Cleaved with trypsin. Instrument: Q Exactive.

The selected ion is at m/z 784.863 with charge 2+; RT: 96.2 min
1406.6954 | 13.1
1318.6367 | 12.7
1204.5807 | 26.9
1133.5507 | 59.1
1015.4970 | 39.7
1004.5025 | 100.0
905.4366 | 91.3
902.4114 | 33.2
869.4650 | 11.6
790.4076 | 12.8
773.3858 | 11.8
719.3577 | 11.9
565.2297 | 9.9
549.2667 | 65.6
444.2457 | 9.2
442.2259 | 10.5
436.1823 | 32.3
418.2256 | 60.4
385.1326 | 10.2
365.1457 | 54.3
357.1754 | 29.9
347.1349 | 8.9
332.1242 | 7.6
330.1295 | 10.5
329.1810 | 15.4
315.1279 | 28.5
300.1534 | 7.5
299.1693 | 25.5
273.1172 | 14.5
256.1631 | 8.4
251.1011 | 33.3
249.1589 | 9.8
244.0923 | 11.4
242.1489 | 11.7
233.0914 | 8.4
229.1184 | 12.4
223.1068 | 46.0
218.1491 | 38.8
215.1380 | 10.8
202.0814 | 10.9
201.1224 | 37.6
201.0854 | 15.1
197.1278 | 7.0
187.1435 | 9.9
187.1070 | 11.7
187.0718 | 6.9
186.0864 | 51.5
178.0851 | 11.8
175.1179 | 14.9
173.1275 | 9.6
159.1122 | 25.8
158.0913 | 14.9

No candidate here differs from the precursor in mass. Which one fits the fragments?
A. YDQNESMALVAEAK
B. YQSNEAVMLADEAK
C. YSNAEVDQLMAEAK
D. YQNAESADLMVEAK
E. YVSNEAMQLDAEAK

(C)

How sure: 0.99
Peak assignments: 158.0913 (int(NA-CO)), 186.0864 (int(NA)), 201.0854 (int(AE)), 201.1224 (y2-NH3), 202.0814 (int(SN)), 218.1491 (y2), 223.1068 (a2), 229.1184 (int(EV)), 233.0914 (b2-H2O), 242.1489 (int(QL)), 244.0923 (int(DQ)), 251.1011 (b2), 273.1172 (int(SNA)), 300.1534 (int(AEV)), 315.1279 (int(NAE)), 329.1810 (y3-H2O), 332.1242 (int(MAE)), 347.1349 (b3-H2O), 357.1754 (int(DQL)), 365.1457 (b3), 418.2256 (y4), 436.1823 (b4), 549.2667 (y5), 565.2297 (b5), 773.3858 (y7-NH3), 790.4076 (y7), 905.4366 (y8), 1004.5025 (y9), 1133.5507 (y10), 1204.5807 (y11), 1318.6367 (y12)